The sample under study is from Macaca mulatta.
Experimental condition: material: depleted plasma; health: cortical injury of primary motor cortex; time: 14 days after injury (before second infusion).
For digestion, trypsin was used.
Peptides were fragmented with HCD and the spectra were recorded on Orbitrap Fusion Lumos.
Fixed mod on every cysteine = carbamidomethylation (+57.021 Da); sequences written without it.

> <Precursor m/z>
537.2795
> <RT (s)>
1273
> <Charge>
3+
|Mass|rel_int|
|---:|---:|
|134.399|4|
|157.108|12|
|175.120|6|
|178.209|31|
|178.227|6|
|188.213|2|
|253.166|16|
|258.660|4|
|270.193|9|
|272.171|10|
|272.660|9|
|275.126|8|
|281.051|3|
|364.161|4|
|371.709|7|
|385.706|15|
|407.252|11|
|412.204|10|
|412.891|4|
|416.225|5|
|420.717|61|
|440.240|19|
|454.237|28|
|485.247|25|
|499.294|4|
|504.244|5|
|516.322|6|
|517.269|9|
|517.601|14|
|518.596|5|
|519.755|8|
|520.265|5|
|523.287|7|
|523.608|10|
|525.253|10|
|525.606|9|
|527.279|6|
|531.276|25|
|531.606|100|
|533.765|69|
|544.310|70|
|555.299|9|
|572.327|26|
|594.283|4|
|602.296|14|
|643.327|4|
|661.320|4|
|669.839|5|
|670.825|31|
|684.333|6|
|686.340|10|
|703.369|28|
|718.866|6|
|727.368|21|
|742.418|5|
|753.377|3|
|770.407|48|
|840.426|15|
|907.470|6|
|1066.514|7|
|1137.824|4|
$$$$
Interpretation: IRHHPEHMSGRPR (almost certain)
PTMs: none
Chemical formula: C67H108N28O17S
Monoisotopic mass: 1608.8168 Da
Precursor error: -0.1 ppm
Bonds covered: 8 of 12
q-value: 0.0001
Protein: Fibronectin (FN1, G7N8U7)
Organism: Macaca mulatta
Neutral mass: 1608.817 Da
Order not shown by the fragments: I1-R2, P5-E6, S9-R11
Peak annotations: 531.606 is prec-NH3 3+; 544.310 is b4; 533.765 is y9 2+; 420.717 is y7 2+; 770.407 is b6; 670.825 is y11 2+; 454.237 is b7 2+; 703.369 is y6; 572.327 is y5; 531.276 is prec-H2O 3+; 253.166 is b2-NH3; 840.426 is y7; 385.706 is b6 2+; 602.296 is y10 2+; 157.108 is y1-H2O; 407.252 is b3; 525.253 is y9-NH3 2+; 686.340 is y6-NH3; 412.204 is y7-NH3 2+; 272.171 is y2; 270.193 is b2; 555.299 is y5-NH3; 272.660 is b4 2+; 275.126 is internal HH; 519.755 is b8 2+; 1066.514 is y9; 175.120 is y1; 907.470 is b7; 669.839 is b11 2+; 661.320 is b11-NH3 2+; 364.161 is internal HPE; 753.377 is b6-NH3